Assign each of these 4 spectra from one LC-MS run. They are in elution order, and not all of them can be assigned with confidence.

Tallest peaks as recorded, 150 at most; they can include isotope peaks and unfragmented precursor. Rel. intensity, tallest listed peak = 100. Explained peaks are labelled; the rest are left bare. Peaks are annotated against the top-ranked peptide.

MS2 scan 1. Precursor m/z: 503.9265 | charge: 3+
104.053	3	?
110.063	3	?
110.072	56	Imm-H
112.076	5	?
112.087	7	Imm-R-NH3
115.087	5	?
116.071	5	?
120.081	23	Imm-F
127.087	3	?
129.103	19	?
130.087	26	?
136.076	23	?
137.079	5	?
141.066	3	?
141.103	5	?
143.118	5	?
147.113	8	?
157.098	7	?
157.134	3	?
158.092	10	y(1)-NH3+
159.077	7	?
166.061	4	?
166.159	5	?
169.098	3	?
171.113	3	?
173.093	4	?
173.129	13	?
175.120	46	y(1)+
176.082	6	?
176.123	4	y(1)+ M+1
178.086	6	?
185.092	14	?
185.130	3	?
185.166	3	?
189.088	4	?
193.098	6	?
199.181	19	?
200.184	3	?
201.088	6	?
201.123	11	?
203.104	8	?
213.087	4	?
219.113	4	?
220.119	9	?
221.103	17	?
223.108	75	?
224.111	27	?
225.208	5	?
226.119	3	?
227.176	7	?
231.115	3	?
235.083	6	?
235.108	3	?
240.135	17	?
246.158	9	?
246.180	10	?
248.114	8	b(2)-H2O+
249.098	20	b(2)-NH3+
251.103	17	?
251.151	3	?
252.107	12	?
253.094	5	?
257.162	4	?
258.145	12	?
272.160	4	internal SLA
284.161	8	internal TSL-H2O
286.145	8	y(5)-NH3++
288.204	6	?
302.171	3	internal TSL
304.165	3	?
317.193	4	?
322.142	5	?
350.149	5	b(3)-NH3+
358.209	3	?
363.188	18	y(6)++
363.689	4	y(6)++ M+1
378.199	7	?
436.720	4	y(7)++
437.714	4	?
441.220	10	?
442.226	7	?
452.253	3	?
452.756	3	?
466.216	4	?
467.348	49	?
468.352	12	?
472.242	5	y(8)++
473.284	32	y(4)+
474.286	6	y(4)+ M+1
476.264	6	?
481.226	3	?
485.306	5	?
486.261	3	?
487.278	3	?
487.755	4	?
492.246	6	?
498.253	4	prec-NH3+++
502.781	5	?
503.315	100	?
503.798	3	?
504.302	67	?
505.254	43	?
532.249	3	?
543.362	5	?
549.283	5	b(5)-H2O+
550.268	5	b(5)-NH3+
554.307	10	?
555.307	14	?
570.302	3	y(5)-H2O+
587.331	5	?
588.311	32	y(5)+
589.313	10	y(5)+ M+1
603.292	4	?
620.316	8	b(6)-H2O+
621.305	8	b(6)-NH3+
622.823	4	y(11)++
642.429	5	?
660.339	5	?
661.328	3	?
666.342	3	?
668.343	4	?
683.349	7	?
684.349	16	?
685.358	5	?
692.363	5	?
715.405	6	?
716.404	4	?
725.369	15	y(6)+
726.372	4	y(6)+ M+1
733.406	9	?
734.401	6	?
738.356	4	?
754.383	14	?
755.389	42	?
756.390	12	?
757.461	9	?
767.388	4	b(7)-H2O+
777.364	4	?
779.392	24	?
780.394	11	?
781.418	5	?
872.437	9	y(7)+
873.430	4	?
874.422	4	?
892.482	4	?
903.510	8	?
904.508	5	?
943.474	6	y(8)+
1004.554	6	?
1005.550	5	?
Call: QHTSLAFHDGLQR - 0.99
Formula: C65H100N22O20 | Monoisotopic mass: 1508.7484 Da | Precursor mass error: +6.1 ppm

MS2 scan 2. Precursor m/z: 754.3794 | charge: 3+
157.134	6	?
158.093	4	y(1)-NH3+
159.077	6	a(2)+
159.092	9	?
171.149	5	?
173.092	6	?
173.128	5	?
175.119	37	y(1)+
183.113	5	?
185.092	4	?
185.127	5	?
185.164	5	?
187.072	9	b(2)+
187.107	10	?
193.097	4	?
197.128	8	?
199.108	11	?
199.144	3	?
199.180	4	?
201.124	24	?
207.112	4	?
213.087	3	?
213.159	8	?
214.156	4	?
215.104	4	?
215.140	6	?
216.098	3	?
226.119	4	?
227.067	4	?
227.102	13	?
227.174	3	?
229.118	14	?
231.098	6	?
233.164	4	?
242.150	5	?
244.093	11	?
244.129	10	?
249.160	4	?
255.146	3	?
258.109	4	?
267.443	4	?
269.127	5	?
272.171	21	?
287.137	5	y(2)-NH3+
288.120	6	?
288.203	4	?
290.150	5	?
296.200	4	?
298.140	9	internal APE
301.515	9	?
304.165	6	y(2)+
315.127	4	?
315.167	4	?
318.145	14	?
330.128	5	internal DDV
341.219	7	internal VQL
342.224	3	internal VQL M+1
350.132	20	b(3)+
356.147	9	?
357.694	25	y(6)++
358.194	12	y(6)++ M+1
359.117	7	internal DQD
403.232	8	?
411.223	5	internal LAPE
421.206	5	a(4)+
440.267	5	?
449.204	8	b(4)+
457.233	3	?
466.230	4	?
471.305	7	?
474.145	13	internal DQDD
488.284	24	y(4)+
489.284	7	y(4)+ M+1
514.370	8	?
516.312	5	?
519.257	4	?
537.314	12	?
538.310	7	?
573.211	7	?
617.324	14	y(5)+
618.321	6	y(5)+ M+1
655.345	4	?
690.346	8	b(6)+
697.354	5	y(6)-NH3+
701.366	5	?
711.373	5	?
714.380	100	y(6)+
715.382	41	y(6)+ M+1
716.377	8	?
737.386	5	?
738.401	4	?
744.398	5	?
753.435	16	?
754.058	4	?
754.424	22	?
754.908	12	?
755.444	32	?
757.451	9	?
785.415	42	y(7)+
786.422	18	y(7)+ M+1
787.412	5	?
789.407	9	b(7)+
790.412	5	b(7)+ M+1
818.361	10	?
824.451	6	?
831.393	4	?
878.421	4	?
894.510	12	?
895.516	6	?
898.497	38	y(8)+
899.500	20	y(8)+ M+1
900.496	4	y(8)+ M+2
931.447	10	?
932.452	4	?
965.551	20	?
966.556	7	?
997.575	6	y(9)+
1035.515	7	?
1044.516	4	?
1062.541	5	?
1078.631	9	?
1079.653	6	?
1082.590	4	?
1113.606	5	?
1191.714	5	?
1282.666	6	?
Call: GEYVQLVDQDDVLAPEALER picked at isotope +2 - 0.98
Formula: C98H155N25O36 | Monoisotopic mass: 2258.1067 Da

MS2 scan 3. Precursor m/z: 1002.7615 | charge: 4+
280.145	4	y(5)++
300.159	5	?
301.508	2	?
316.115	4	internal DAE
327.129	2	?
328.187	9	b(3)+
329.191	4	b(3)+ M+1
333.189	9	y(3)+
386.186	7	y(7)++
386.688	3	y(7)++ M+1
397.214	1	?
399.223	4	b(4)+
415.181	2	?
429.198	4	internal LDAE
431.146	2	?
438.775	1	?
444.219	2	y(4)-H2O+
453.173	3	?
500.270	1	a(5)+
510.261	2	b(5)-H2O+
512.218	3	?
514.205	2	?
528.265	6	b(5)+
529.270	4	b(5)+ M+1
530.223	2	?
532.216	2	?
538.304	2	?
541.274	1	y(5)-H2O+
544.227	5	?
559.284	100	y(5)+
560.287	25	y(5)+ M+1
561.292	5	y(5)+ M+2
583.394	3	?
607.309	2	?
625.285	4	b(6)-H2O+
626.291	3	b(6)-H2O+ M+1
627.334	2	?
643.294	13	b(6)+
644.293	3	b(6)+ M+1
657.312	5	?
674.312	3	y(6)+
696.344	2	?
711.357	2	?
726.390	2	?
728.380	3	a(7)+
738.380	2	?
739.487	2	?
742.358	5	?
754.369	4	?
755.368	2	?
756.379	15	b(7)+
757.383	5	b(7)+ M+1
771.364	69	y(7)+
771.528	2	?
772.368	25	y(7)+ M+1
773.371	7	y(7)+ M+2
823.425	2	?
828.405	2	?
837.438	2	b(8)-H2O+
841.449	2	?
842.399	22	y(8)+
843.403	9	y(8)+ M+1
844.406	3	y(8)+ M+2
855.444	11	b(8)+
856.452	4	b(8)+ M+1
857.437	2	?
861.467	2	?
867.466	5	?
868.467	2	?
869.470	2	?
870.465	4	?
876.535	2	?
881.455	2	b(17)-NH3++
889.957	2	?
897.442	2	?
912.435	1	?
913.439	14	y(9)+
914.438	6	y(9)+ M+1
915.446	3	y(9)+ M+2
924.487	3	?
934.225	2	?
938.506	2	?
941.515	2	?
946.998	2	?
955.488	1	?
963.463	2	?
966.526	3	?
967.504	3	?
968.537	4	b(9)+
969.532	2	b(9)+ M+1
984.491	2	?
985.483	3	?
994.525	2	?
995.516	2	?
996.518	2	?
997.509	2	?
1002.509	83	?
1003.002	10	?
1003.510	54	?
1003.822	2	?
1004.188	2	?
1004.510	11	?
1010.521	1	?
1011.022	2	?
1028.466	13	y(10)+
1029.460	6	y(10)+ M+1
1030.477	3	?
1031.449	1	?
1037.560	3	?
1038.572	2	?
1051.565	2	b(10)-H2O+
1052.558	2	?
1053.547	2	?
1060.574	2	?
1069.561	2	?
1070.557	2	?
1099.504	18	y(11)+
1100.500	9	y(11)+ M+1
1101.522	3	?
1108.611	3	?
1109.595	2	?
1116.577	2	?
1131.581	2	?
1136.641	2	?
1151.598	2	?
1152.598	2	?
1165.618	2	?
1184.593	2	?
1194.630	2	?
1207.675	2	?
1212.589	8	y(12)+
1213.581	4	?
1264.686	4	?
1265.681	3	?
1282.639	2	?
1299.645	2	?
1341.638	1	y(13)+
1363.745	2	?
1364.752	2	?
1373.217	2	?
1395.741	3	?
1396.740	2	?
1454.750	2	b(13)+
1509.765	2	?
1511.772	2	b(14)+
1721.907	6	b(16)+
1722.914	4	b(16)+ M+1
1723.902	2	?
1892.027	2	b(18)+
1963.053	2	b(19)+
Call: VLDAEDLVITDNRGPIGLAGVM(ox)GGANTEIADAAPDPETGR picked at isotope +1 - 0.80; else VLDAEDLVITDNRGPIGLAGVM(ox)GGAN(deam)TEIADAAPDPETGR - 0.05
The 1 Da shift has two readings: isotope or deamidation.

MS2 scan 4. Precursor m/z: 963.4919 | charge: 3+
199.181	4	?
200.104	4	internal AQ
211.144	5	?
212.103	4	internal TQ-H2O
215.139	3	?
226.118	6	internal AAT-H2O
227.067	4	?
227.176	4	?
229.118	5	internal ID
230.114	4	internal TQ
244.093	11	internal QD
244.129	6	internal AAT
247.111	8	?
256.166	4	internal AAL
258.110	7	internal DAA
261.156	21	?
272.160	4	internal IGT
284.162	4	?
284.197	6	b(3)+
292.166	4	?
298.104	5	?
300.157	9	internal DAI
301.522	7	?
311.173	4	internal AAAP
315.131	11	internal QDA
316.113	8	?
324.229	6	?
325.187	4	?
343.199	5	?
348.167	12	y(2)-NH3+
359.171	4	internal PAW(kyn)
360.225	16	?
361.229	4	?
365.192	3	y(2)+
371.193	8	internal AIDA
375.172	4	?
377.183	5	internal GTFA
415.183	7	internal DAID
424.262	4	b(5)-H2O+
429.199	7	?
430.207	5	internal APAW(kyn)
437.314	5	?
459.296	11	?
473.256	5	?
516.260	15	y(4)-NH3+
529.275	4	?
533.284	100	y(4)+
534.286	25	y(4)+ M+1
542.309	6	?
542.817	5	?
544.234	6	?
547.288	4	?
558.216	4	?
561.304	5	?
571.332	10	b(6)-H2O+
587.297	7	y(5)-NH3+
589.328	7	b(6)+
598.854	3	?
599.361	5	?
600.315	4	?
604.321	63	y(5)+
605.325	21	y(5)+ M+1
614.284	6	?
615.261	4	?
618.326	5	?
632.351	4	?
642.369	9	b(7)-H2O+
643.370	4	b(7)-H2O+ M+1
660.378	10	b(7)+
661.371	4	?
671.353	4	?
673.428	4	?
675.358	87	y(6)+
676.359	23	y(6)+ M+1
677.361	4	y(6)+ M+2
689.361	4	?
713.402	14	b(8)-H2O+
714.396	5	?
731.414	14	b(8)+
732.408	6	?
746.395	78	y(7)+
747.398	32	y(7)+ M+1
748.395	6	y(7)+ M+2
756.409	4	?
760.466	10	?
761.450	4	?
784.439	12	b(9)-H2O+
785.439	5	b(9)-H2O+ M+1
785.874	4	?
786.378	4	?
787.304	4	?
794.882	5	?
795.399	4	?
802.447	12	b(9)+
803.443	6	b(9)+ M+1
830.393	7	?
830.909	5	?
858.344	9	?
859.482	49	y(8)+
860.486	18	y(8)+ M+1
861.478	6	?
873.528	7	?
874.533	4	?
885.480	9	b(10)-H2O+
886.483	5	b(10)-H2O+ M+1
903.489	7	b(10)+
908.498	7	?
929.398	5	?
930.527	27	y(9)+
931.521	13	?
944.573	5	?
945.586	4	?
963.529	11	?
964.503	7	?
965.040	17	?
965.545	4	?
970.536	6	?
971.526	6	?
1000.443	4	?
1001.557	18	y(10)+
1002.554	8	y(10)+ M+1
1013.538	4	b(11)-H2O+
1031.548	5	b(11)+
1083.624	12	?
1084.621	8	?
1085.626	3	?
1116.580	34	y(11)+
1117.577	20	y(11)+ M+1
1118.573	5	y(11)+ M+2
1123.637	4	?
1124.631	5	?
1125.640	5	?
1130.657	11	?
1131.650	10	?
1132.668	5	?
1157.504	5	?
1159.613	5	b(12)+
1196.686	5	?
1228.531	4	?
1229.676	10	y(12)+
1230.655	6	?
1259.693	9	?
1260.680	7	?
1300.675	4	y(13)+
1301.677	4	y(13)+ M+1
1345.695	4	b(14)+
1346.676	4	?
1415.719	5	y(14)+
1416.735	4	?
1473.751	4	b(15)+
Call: AVIGTFAAATQQDAQDAIDAALAAAPAW(kyn)R - 0.85
Formula: C126H198N36O42 | Monoisotopic mass: 2887.4464 Da | Precursor mass error: +2.6 ppm

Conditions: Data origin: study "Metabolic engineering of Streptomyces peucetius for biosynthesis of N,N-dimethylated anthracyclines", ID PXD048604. Species sampled: Streptomyces peucetius subsp. caesius. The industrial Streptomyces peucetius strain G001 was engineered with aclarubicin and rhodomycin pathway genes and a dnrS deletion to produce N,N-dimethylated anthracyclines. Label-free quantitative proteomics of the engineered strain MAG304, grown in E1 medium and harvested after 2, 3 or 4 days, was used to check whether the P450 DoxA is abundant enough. Digestion of the proteins employed trypsin. Spectra were recorded on Q Exactive HF using HCD fragmentation.